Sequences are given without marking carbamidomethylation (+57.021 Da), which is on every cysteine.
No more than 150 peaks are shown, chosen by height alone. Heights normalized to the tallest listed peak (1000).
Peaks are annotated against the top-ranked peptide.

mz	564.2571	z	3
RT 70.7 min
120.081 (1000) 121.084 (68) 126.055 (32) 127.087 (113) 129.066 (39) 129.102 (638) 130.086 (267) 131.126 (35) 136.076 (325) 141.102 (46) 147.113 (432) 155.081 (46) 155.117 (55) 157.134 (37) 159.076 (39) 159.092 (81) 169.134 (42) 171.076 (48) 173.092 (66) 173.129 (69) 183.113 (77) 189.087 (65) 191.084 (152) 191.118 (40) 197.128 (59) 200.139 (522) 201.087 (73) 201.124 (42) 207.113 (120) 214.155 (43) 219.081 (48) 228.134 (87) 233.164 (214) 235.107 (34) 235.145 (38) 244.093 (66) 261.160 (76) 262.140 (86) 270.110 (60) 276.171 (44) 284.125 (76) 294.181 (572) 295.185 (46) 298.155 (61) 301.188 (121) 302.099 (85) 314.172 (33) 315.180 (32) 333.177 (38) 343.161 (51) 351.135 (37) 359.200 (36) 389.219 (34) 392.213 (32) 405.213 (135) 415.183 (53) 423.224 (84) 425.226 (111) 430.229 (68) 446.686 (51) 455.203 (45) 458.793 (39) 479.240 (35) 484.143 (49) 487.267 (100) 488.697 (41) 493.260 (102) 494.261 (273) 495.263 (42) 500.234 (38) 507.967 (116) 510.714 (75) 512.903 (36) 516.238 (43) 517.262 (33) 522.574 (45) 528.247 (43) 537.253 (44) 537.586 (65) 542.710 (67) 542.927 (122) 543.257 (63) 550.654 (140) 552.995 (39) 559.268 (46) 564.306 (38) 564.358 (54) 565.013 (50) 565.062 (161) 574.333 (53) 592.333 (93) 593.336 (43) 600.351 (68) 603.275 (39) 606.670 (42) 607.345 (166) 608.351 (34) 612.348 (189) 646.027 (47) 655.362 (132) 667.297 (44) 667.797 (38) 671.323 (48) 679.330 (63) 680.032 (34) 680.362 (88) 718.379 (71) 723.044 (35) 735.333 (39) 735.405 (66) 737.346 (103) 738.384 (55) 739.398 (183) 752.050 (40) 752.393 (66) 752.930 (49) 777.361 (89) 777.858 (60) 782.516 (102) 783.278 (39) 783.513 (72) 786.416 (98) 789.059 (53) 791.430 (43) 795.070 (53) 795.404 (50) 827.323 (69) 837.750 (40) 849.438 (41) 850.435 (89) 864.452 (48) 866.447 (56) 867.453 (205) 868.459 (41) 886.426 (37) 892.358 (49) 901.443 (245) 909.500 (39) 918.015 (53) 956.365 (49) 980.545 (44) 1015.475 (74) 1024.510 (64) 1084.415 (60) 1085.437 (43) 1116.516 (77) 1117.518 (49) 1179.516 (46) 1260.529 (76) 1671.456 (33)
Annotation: 147.113 y1 +K, 294.181 y2 +F, 423.224 y3 +E, 494.261 y4 +A, 607.345 y5 +I, 735.405 y6 +Q, 864.452 y7 +E, 1015.475 y8 +E[Cation:Na], 1116.516 y9 +T, 679.330 y11++ +QL, 219.081 b2 +M[Oxidation]A, 827.323 b7, 956.365 b8 +E, 1084.415 b9 +Q, 129.102 y1-H2O, 130.086 y1-NH3, 276.171 y2-H2O, 405.213 y3-H2O, 718.379 y6-NH3, 359.200 y6-H2O++, 155.081 b2-CH4SO, 270.110 b3-CH4SO, 191.084 a2, 542.927 precursor-CH4SO+++, 314.172 internal IAE, 120.081 imm. F, 121.084 imm. F isotope, 295.185 y2 isotope, 495.263 y4 isotope, 543.257 precursor-CH4SO+++ isotope, 608.351 y5 isotope, 1117.518 y9 isotope
Interpretation: M[Oxidation]ADQLTEEQIAEFK and a sodium ion in place of a proton (+21.982 Da), position not fixed by the fragments
Estimated confidence: highly likely, 90%
Protein match: Calmodulin isoform X2 (LOC113505800, A0A7E5WV73)
Taxon: Trichoplusia ni
Observed mass: 1689.749 Da

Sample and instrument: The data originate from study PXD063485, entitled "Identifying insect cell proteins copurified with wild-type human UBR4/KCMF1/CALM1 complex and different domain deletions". The sample was obtained from Trichoplusia ni. Sample details: strain: High Five cells; material: purified recombinant human UBR4/KCMF1/CALM1 complex with copurified insect proteins; extract: HisTrap affinity and size-exclusion purification. The digestion used trypsin. Mass spectrometer Orbitrap Exploris 480, fragmentation HCD.